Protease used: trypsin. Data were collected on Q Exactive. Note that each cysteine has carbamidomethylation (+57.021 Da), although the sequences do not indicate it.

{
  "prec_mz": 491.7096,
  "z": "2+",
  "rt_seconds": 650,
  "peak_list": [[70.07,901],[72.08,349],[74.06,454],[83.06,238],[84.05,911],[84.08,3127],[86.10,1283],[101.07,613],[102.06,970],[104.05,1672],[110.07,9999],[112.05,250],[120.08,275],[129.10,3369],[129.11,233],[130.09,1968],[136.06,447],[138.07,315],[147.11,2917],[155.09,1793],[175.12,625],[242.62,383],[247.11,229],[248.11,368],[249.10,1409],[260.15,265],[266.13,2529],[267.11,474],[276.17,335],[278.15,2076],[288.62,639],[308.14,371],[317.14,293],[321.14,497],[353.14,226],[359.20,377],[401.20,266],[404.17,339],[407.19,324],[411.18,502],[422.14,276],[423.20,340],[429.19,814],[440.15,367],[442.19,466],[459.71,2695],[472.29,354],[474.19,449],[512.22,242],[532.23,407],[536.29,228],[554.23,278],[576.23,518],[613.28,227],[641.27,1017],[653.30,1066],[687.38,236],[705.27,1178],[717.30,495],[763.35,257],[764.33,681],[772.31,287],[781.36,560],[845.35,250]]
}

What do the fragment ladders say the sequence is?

The precursor at m/z 491.7096 with charge 2+ has a neutral mass of 981.405 Da.

y series, C-terminal residue first, counted from water plus a proton (19.018):
y1 147.11: +128.09 = K
y2 278.15: +131.04 = M
y3 407.19: +129.04 = E
y4 554.23: +147.04 = M(+15.99)
y5 717.30: +163.07 = Y
y6 845.35: +128.05 = Q
From the last y ion to the intact peptide (MH+): 137.06 = H

b ions: N-terminus first, starting mass one proton (1.007):
b2 266.13: +265.12 = a gap, perhaps H + Q
b3 429.19: +163.06 = Y
b4 576.23: +147.04 = M(+15.99)
b5 705.27: +129.04 = E
MH+ less water exceeds the last b ion by 259.13, corresponding to a gap, perhaps K + M

Sequence matched: HQYM[+15.9949]EMK (theoretical mass 981.405 Da).

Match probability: 99%
Fragment annotation: 147.11 = y1 | 278.15 = y2 | 407.19 = y3 | 554.23 = y4 | 717.30 = y5 | 845.35 = y6 | 266.13 = b2 | 429.19 = b3 | 576.23 = b4 | 288.62 = b4^2 | 705.27 = b5 | 353.14 = b5^2 | 129.10 = y1-H2O | 130.09 = y1-NH3 | 260.15 = y2-H2O | 653.30 = y5-CH4SO | 781.36 = y6-CH4SO | 248.11 = b2-H2O | 249.10 = b2-NH3 | 411.18 = b3-H2O | 512.22 = b4-CH4SO | 641.27 = b5-CH4SO | 772.31 = b6-CH4SO | 401.20 = a3 | 459.71 = parent-CH4SO^2 | 422.14 = internal YM[+15.9949]E-H2O | 440.15 = internal YM[+15.9949]E | 84.05 = Imm-E-H2O | 84.08 = Imm-K-NH3 | 101.07 = Imm-Q | 102.06 = Imm-E | 104.05 = Imm-M | 110.07 = Imm-H